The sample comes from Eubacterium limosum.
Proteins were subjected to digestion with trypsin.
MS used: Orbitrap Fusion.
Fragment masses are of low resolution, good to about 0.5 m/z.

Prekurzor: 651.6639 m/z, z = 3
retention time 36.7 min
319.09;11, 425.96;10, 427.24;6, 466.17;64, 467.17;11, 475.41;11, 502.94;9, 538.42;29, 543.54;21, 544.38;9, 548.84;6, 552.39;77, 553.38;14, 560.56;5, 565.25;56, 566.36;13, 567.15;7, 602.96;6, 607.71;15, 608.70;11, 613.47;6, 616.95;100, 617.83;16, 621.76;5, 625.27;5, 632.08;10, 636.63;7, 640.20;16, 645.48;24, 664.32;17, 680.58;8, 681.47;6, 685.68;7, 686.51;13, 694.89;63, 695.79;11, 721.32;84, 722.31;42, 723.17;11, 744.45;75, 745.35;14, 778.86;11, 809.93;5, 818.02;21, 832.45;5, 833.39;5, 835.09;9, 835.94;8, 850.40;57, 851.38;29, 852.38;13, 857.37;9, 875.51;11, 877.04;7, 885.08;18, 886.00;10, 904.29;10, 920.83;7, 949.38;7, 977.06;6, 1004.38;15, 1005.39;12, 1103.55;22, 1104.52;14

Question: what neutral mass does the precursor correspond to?
The value is 1951.970 Da, the product of (m/z − 1.00728) and 3.

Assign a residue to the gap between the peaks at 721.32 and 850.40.
The step is 129.08; glutamate (E) has residue mass 129.04 and matches it.

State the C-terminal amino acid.
Residue: lysine (K).

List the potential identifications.
IANKWDEFVEGVVFDGK
Estimated confidence: high
Also possible: none found

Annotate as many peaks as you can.
319.09 is y3 | 466.17 is y4 | 565.25 is y5 | 664.32 is y6 | 721.32 is y7 | 850.40 is y8 | 425.96 is y8^2 | 949.38 is y9 | 475.41 is y9^2 | 548.84 is y10^2 | 885.08 is y15^2 | 427.24 is b4 | 857.37 is b7 | 1004.38 is b8 | 502.94 is b8^2 | 1103.55 is b9 | 552.39 is b9^2 | 616.95 is b10^2 | 645.48 is b11^2 | 694.89 is b12^2 | 744.45 is b13^2 | 818.02 is b14^2 | 875.51 is b15^2 | 832.45 is y8-H2O | 607.71 is b10-H2O^2 | 467.17 is y4 iso1 | 566.36 is y5 iso1 | 722.31 is y7 iso1 | 851.38 is y8 iso1 | 1005.39 is b8 iso1 | 1104.52 is b9 iso1

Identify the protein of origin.
Uncharacterized protein (PTZ04_11920, A0ABT5USY5), residues 91 to 107; number of other genes with the same peptide: 1.

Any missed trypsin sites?
1: after K4.

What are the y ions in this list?
y3, y4, y5, y6, y7, y8, y9, y10 and y15.

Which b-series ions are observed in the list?
b4, b7, b8, b9, b10, b11, b12, b13, b14 and b15.